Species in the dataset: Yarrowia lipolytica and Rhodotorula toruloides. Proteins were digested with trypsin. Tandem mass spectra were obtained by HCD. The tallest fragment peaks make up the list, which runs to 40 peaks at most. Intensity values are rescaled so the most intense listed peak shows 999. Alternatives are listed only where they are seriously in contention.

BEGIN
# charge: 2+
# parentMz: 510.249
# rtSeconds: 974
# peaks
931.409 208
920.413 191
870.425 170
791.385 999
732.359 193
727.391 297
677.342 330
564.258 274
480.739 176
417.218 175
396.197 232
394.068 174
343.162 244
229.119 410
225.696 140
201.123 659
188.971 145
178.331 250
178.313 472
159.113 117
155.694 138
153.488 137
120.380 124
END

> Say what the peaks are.
a2 = 201.123; b2 = 229.119; b3 = 343.162; y6 2+ = 396.197; y3 = 417.218; y4 = 564.258; y5 = 677.342; y6-CH4SO = 727.391; y6 = 791.385

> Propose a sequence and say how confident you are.
1) VENLM[+15.9949]NQR (0.99)

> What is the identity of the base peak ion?
At m/z 791.385: y6, corresponding to the last 6 residues (NLMNQR), charge 1+.